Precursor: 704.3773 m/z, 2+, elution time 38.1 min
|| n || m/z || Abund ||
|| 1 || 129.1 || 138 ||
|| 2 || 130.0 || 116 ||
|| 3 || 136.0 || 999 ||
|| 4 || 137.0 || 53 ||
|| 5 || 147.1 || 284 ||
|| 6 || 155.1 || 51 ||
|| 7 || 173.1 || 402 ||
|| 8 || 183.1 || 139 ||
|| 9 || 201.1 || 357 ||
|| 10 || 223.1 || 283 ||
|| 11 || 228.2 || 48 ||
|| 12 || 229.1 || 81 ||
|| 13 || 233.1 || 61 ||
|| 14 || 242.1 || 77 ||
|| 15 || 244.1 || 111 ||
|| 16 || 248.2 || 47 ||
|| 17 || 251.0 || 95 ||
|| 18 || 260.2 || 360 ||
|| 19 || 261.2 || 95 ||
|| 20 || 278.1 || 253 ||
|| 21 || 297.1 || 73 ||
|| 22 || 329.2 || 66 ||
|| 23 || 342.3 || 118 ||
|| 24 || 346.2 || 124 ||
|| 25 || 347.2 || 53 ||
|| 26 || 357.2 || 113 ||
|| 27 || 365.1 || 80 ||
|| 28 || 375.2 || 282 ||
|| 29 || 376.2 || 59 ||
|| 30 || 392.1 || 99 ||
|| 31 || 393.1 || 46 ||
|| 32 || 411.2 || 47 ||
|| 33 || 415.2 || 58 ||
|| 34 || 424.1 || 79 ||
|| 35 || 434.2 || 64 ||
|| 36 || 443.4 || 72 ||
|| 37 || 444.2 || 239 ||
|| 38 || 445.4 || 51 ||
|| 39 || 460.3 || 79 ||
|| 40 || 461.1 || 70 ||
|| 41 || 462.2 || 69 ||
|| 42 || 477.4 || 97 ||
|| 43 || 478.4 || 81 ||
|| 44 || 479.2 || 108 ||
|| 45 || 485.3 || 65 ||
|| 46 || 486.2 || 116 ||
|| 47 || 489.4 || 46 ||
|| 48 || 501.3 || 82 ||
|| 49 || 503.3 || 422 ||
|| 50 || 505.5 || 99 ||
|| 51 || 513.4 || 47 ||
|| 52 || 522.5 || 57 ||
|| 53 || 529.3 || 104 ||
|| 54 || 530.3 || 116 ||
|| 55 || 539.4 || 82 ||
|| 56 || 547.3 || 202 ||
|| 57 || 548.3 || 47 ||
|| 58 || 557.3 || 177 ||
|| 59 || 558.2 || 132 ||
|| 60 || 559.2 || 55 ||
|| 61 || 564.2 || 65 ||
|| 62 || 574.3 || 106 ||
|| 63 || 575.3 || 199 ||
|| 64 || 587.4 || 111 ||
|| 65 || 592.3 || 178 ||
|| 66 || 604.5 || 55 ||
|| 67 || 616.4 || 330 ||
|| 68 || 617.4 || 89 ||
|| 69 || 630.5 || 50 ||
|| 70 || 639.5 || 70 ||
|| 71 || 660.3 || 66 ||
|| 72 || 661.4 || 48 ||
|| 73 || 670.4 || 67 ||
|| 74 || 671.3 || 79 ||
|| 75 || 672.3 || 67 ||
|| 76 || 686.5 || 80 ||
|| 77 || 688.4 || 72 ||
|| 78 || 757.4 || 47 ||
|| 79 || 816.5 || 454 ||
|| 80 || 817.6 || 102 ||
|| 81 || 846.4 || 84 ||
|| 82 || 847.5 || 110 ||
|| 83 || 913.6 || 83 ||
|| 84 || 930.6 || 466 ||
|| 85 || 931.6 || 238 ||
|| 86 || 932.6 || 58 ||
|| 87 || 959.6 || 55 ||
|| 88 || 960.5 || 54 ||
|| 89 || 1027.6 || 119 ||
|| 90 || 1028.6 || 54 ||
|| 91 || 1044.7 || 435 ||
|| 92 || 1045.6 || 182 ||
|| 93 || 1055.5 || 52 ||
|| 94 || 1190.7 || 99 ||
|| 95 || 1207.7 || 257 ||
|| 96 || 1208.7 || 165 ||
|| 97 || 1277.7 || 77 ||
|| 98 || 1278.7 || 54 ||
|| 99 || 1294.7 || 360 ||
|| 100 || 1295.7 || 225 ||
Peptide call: ISYNNLSLQDIK, probability 99%
Modified residues: none
Formula: C62H102N16O21
From protein: Pvc16 N-terminal domain-containing protein (Ccel_1500, B8I226)
Protein positions: 134-145
Order not shown by the fragments: L6-S7
Identified fragments: y1-H2O at 129.1 | immonium Y at 136.0 | y1 at 147.1 | a2 at 173.1 | b2-H2O at 183.1 | b2 at 201.1 | y2-H2O at 242.1 | y2 at 260.2 | b3-H2O at 346.2 | y3-H2O at 357.2 | y3 at 375.2 | y3 13C at 376.2 | b4-H2O at 460.3 | y4-H2O at 485.3 | y4-NH3 at 486.2 | y4 at 503.3 | a5 at 564.2 | b5-H2O at 574.3 | b5-NH3 at 575.3 | b5 at 592.3 | y10++ at 604.5 | y5 at 616.4 | y5 13C at 617.4 | b6-NH3 at 688.4 | y7 at 816.5 | y7 13C at 817.6 | y8-NH3 at 913.6 | y8 at 930.6 | y8 13C at 931.6 | y9-NH3 at 1027.6 | y9-NH3 13C at 1028.6 | y9 at 1044.7 | y9 13C at 1045.6 | y10-NH3 at 1190.7 | y10 at 1207.7 | y10 13C at 1208.7 | y11-NH3 at 1277.7 | y11-NH3 13C at 1278.7 | y11 at 1294.7 | y11 13C at 1295.7

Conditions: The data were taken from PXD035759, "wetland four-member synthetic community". Experimental condition: organism: Ruminiclostridium cellulolyticum + Desulfovibrio vulgaris + Methanospirillum hungatei + Methanosaeta concilii; strain: H10 + Hildenborough + JF-1 + GP6; material: cells (quad-culture cell pellet); medium: modified VM medium with 10 g/L cellulose. Protein cleavage by trypsin. How were the spectra acquired? On LTQ Orbitrap Elite, using HCD. Fragment tolerance: 0.5 m/z.